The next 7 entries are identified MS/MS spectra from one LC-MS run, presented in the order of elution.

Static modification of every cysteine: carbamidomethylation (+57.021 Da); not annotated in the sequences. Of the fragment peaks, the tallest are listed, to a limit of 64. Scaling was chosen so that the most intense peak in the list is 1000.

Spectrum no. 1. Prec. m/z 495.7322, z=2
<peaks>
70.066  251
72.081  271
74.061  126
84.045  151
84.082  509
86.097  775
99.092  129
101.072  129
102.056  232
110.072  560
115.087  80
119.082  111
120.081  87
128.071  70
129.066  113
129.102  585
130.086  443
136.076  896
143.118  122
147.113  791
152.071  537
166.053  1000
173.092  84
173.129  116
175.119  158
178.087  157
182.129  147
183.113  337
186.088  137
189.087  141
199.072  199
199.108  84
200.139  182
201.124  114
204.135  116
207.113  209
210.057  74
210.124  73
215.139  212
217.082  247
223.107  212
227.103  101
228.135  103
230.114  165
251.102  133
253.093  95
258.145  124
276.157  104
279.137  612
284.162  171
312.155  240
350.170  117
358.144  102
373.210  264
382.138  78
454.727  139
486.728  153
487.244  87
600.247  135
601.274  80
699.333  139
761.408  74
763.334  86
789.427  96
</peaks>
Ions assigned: 147.113 (y_1 +K); 276.157 (y_2 +E); 373.210 (y_3 +P); 487.244 (y_4 +N); 763.334 (y_6 +M[+15.9949]E); 228.135 (b_2 +QV); 129.102 (y_1-H2O); 130.086 (y_1-NH3); 258.145 (y_2-H2O); 699.333 (y_6-CH4SO); 210.124 (b_2-H2O); 358.144 (b_3-NH3); 600.247 (b_5-H2O); 101.072 (a_1); 200.139 (a_2); 486.728 (precursor-H2O^2); 70.066 (immonium P); 72.081 (immonium V); 84.045 (immonium E-H2O); 84.082 (immonium K-NH3); 102.056 (immonium E)
Best match: QVM[+15.9949]ENPEK
Chance of being right: 99%
Modified residues: oxidation on M3 | Calculated monoisotopic mass: 989.4488 Da | Matched intensity: 34% | Neutral mass: 989.450 Da

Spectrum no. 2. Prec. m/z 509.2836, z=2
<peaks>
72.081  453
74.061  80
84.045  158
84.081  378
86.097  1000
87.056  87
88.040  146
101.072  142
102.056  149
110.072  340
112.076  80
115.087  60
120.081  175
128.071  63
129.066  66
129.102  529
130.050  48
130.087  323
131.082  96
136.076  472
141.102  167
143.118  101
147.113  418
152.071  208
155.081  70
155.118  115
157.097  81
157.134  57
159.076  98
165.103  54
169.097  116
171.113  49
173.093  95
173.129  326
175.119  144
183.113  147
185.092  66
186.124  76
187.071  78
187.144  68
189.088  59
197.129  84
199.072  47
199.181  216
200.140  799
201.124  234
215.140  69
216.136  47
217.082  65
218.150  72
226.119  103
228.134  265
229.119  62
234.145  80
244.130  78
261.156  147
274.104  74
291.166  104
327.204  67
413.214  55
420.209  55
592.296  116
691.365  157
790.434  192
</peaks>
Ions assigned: 147.113 (y_1 +K); 234.145 (y_2 +S); 291.166 (y_3 +G); 420.209 (y_4 +E); 592.296 (y_6 +TA); 691.365 (y_7 +V); 790.434 (y_8 +V); 228.134 (b_2 +NI); 327.204 (b_3 +V); 129.102 (y_1-H2O); 130.087 (y_1-NH3); 216.136 (y_2-H2O); 87.056 (a_1); 200.140 (a_2); 274.104 (EGS internal); 72.081 (immonium V); 74.061 (immonium T); 84.045 (immonium E-H2O); 84.081 (immonium K-NH3); 86.097 (immonium L/I); 102.056 (immonium E)
Best match: NIVVTAEGSK
Chance of being right: 99%
Modified residues: none | Calculated monoisotopic mass: 1016.5502 Da | Matched intensity: 52% | Neutral mass: 1016.553 Da

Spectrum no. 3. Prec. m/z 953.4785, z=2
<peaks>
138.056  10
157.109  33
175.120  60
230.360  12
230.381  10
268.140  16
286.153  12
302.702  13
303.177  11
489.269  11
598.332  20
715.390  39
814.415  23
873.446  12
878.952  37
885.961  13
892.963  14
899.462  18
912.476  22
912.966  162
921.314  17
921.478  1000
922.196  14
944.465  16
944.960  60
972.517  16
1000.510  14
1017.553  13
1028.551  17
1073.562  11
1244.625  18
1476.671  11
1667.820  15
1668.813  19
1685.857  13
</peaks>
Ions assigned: 175.120 (y_1 +R); 303.177 (y_2 +Q); 598.332 (b_5); 814.415 (b_7 +SE); 1000.510 (b_9 +SV); 157.109 (y_1-H2O); 286.153 (y_2-NH3); 1028.551 (y_9-CH4SO); 1244.625 (y_11-CH4SO); 1685.857 (y_15-CH4SO); 268.140 (b_2-NH3); 972.517 (a_9); 921.478 (precursor-CH4SO^2); 944.465 (precursor-H2O^2); 944.960 (precursor-NH3^2)
Best match: RQLAESESVTM[+15.9949]QNLQR
Chance of being right: 90%
Modified residues: oxidation on M11 | Calculated monoisotopic mass: 1904.9374 Da | Matched intensity: 74% | Neutral mass: 1904.942 Da

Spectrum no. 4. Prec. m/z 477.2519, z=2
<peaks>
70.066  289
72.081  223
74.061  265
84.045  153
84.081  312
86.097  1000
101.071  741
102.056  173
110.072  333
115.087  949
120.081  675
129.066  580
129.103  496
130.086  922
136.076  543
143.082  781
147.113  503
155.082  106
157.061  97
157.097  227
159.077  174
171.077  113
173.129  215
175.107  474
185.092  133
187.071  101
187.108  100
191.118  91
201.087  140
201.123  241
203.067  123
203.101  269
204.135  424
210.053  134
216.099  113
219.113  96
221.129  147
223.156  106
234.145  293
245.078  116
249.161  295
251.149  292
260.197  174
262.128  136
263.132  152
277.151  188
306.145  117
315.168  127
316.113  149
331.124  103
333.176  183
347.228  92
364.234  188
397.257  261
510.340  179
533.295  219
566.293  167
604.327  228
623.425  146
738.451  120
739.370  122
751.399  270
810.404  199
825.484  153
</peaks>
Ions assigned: 147.113 (y_1 +K); 204.135 (y_2 +G); 333.176 (y_3 +E); 533.295 (y_5 +SL); 604.327 (y_6 +A); 751.399 (y_7 +F); 203.101 (b_2 +TT); 129.103 (y_1-H2O); 130.086 (y_1-NH3); 187.108 (y_2-NH3); 315.168 (y_3-H2O); 185.092 (b_2-H2O); 74.061 (a_1); 175.107 (a_2); 306.145 (FAS internal); 84.045 (immonium E-H2O); 84.081 (immonium K-NH3); 86.097 (immonium L/I); 102.056 (immonium E); 120.081 (immonium F)
Best match: TTFASLEGK
Chance of being right: 99%
Modified residues: none | Calculated monoisotopic mass: 952.4866 Da | Matched intensity: 41% | Neutral mass: 952.489 Da

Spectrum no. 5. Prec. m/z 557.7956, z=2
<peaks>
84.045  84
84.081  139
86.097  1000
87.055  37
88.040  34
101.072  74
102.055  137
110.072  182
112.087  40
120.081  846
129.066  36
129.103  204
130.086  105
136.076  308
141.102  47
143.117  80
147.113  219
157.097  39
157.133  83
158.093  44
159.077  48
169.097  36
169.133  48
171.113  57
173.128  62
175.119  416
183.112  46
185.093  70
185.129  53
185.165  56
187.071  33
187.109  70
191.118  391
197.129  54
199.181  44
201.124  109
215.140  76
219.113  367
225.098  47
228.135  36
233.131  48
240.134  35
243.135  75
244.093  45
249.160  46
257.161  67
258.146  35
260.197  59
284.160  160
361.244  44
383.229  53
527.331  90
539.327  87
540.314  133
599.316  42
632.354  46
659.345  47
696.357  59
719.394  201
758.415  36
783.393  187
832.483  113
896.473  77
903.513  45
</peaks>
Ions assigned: 147.113 (y_1 +K); 260.197 (y_2 +L); 361.244 (y_3 +T); 696.357 (y_6 +SM[+15.9949]T); 783.393 (y_7 +S); 896.473 (y_8 +I); 219.113 (b_2 +FA); 129.103 (y_1-H2O); 130.086 (y_1-NH3); 719.394 (y_7-CH4SO); 903.513 (y_9-CH4SO); 191.118 (a_2); 157.133 (AI-CO internal); 173.128 (IS-CO internal); 183.112 (IS-H2O internal); 185.129 (AI internal); 197.129 (TL-H2O internal); 201.124 (IS internal); 215.140 (TL internal); 84.081 (immonium K-NH3); 86.097 (immonium L/I); 120.081 (immonium F)
Best match: FAISSM[+15.9949]TTLK
Chance of being right: 99%
Modified residues: oxidation on M6 | Calculated monoisotopic mass: 1113.5740 Da | Matched intensity: 58% | Neutral mass: 1113.577 Da

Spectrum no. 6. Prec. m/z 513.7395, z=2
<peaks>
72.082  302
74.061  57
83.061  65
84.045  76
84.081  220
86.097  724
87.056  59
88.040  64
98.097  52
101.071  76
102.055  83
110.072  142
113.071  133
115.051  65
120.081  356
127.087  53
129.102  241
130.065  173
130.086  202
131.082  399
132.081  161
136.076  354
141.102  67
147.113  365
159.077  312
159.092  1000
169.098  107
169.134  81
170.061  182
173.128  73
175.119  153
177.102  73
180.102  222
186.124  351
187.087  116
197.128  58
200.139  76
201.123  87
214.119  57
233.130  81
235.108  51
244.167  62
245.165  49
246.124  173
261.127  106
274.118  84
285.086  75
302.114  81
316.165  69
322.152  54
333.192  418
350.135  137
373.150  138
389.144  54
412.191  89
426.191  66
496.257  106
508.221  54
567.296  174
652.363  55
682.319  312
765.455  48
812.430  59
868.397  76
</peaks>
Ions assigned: 147.113 (y_1 +K); 333.192 (y_2 +W); 496.257 (y_3 +Y); 567.296 (y_4 +A); 682.319 (y_5 +D); 868.397 (y_6 +W); 159.077 (b_2 +AS); 129.102 (y_1-H2O); 130.086 (y_1-NH3); 316.165 (y_2-NH3); 426.191 (y_6-NH3^2); 131.082 (a_2); 350.135 (DAY internal); 373.150 (WDA internal); 389.144 (SWD internal); 84.081 (immonium K-NH3); 88.040 (immonium D); 136.076 (immonium Y); 159.092 (immonium W)
Best match: ASWDAYWK
Chance of being right: 99%
Modified residues: none | Calculated monoisotopic mass: 1025.4607 Da | Matched intensity: 47% | Neutral mass: 1025.464 Da

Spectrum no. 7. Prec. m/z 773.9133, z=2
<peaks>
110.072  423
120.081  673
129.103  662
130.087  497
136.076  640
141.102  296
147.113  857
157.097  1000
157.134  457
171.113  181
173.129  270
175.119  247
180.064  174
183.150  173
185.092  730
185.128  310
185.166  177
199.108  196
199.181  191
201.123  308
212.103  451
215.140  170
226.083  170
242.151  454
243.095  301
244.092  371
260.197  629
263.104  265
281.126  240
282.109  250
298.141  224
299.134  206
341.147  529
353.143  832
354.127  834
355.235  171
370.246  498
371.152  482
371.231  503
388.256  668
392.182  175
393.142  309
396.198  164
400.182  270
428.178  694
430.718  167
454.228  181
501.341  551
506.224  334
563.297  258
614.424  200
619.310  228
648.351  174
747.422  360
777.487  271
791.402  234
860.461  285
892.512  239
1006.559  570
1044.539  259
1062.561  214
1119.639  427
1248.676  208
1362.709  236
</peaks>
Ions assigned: 147.113 (y_1 +K); 260.197 (y_2 +L); 388.256 (y_3 +Q); 501.341 (y_4 +I); 614.424 (y_5 +L); 777.487 (y_6 +Y); 892.512 (y_7 +D); 1006.559 (y_8 +N); 1119.639 (y_9 +L); 1248.676 (y_10 +E); 185.092 (b_2 +SP); 299.134 (b_3 +N); 428.178 (b_4 +E); 129.103 (y_1-H2O); 130.087 (y_1-NH3); 370.246 (y_3-H2O); 371.231 (y_3-NH3); 281.126 (b_3-H2O); 282.109 (b_3-NH3); 157.097 (a_2); 400.182 (a_4); 212.103 (PN internal); 226.083 (NE-H2O internal); 242.151 (IQ internal); 244.092 (NE internal); 341.147 (PNE internal); 355.235 (LIQ internal); 392.182 (DYL internal); 393.142 (NDY internal); 454.228 (PNEL internal); 506.224 (LNDY internal); 136.076 (immonium Y)
Best match: SPNELNDYLIQLK
Chance of being right: 99%
Modified residues: none | Calculated monoisotopic mass: 1545.8039 Da | Matched intensity: 59% | Neutral mass: 1545.812 Da

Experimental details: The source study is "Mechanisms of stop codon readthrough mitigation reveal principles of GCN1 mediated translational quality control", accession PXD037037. Species listed for the study: Caenorhabditis elegans and Homo sapiens. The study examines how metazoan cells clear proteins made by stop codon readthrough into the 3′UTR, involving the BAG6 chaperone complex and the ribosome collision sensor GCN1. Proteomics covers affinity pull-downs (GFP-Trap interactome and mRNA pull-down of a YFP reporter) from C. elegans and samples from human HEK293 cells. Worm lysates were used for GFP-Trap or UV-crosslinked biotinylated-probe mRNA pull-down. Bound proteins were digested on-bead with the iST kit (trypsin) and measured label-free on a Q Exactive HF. The proteins underwent trypsin digestion. Recorded with HCD fragmentation (instrument: Q Exactive HF).